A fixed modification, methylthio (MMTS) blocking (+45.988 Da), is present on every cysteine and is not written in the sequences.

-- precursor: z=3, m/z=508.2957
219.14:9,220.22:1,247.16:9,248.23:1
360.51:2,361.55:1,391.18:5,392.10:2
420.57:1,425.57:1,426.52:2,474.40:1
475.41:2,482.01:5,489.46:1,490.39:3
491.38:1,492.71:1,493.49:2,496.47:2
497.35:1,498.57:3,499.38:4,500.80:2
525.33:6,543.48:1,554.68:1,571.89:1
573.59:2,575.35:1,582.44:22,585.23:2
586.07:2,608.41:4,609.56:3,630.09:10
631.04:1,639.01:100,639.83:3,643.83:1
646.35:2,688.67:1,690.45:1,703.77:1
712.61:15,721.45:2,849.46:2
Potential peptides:
  VFLNSIQLPHVQK (confident)
Mods: none; Molecular formula: C71H115N19O18; Calculated mass: 1521.8667 Da; Mass error: -1.0 ppm; Intensity explained: 73%; Backbone bonds with an ion: 6 of 12; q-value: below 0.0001; Order not fixed by the main ion series: I6-L8, P9-K13
Fragment annotation: y11^2+ (639.01), y10^2+ (582.44), y12^2+ (712.61), y11-H2O^2+ (630.09), a2 (219.14), b2 (247.16), y9^2+ (525.33), y8^2+ (482.01), y5 (608.41), y12^3+ (475.41)

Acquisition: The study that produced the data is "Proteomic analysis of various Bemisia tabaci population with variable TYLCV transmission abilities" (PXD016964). The sample was taken from Bemisia tabaci. Conditions of this sample: material: whole adult insects; medium: cotton seedlings. Digestion was done with trypsin. Source instrument: LTQ Orbitrap Velos. Low-resolution MS/MS; allow 0.5 m/z on fragment masses.